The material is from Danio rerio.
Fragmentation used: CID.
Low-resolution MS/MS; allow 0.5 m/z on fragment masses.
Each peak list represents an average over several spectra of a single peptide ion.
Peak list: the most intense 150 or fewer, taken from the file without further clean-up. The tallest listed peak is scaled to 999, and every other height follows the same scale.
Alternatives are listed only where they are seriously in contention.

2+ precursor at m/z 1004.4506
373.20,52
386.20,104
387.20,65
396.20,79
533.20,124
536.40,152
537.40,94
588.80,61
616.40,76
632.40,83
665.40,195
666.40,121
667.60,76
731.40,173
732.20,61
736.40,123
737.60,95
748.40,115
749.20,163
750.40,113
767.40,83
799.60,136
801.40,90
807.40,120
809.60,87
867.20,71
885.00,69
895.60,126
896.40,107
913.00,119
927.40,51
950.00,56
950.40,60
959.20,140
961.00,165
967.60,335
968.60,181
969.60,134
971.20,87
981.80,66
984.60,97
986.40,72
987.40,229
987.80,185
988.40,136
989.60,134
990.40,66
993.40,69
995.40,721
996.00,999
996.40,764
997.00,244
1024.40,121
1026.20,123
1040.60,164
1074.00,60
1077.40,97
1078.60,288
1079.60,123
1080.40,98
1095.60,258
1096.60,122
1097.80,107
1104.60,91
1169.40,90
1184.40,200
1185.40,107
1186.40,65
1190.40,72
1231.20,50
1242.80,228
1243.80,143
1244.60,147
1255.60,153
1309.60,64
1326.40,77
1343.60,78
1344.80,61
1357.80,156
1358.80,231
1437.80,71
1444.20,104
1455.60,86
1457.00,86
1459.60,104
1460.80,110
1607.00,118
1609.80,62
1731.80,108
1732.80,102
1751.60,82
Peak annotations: y4 536.40, y5 +E 665.40, y6 +A 736.40, y7 +A 807.40, y8 +C[Carbamidomethyl] 967.60, y9 +Q 1095.60, y10 +F 1242.80, y11 +D 1357.80, b11 1343.60, y9-NH3 1078.60, b3-NH3 386.20, b4-NH3 533.20, b6-H2O 748.40, b8-NH3 1024.40, b9-NH3 1184.40, b10-NH3 1255.60, b12-NH3 1455.60, b14-NH3 1731.80, a10 1244.60, precursor-H2O++ 995.40, precursor-NH3++ 996.40, y8 isotope 968.60, y9-NH3 isotope 1079.60, y9 isotope 1096.60, b9-NH3 isotope 1185.40, y10 isotope 1243.80, b14-NH3 isotope 1732.80
Proposed sequence: QNC[Carbamidomethyl]FTDFQC[Carbamidomethyl]AAEYLIK
Conf.: confident
Modifications: carbamidomethylation on C3 and carbamidomethylation on C9
Theoretical neutral mass: 2006.8866 Da
Explained intensity: 42%